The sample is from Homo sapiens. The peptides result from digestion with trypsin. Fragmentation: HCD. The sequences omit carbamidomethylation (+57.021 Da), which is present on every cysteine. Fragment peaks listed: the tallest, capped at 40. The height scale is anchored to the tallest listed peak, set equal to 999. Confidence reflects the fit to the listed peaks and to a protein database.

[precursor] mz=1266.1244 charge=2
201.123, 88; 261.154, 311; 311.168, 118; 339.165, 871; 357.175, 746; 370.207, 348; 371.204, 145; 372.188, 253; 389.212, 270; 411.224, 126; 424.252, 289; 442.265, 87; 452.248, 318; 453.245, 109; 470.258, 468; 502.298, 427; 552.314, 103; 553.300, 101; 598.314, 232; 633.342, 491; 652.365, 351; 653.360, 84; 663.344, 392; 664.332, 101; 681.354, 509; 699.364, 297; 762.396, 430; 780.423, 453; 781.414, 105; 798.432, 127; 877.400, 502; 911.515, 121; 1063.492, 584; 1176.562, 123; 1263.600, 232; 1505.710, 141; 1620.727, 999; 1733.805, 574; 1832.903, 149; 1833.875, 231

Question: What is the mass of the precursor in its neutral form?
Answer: Result 2530.234 Da; calc: (m/z − 1.00728) × 2.

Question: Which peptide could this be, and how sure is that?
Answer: EVQLQTVIN(deam)NQSLWDEMLQNK, 85%; EVQLQTVINN(deam)QSLWDEMLQNK, 5%
The fragments leave the site open.

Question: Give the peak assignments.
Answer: 261.154 y2, 389.212 y3, 502.298 y4, 633.342 y5, 877.400 y7, 1063.492 y8, 1176.562 y9, 1263.600 y10, 1505.710 y12, 1620.727 y13, 1733.805 y14, 357.175 b3, 470.258 b4, 598.314 b5, 699.364 b6, 798.432 b7, 911.515 b8, 371.204 y3-H2O, 372.188 y3-NH3, 339.165 b3-H2O, 452.248 b4-H2O, 681.354 b6-H2O, 780.423 b7-H2O, 781.414 b7-NH3, 201.123 a2, 442.265 a4, 370.207 QLQ internal

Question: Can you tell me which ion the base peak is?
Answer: For m/z 1620.727, the assignment is y13: the last 13 residues (NNQSLWDEMLQNK), charge 1+.

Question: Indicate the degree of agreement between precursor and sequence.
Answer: theoretical_mz=1266.1260; error=-1.2 ppm.

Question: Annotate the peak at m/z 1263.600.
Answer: The peak at m/z 1263.600 comes from y10, that is, the last 10 residues (SLWDEMLQNK), charge 1+.

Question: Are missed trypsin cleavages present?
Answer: There are none.